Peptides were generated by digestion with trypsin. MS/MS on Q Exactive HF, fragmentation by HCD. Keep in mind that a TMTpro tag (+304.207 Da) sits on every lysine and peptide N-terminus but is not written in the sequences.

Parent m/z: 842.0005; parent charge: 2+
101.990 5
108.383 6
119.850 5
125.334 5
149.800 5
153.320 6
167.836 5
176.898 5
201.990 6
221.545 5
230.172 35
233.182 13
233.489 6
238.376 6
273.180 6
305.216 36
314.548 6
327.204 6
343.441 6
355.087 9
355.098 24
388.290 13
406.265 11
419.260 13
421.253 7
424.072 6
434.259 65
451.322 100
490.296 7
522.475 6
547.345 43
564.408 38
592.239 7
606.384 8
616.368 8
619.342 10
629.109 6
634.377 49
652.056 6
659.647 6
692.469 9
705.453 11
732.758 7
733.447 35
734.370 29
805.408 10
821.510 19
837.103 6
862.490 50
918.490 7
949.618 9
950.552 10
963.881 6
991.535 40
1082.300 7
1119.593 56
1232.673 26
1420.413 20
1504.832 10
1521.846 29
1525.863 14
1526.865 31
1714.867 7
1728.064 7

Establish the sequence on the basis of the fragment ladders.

The neutral mass calculated from the precursor m/z 842.0005 and charge 2+ is 1681.986 Da.

y ladder (C-terminus first), start = water + proton (19.018):
y1 451.322: +432.304 = K(+304.21)
y2 564.408: +113.086 = L/I
y3 692.469: +128.061 = Q
y4 821.510: +129.041 = E
y5 950.552: +129.042 = E
Last y -> MH+ (whole peptide): 732.44 = a gap, left open

From the N-terminus, the b series, with one proton (1.007) as its origin:
b1 434.259: +433.252 = E with the terminal +304.21
b2 547.345: +113.086 = L/I
b3 634.377: +87.032 = S
b4 733.447: +99.070 = V
b5 862.490: +129.043 = E
b6 991.535: +129.045 = E
b7 1119.593: +128.058 = Q
b8 1232.673: +113.080 = L/I
From the last b ion to the whole peptide (MH+ - H2O): 432.31 = K(+304.21)

The peptide matched here is ELSVEEQIK; its mass is calculated as 1681.975 Da. Telling L from I takes more than these masses.

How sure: 0.99
Fragment ions: 305.216 (tag ion), 406.265 (a1), 434.259 (b1), 451.322 (y1), 547.345 (b2), 564.408 (y2), 606.384 (a3), 616.368 (b3-H2O), 634.377 (b3), 692.469 (y3), 705.453 (a4), 733.447 (b4), 821.510 (y4), 862.490 (b5), 950.552 (y5), 991.535 (b6), 1119.593 (b7), 1232.673 (b8)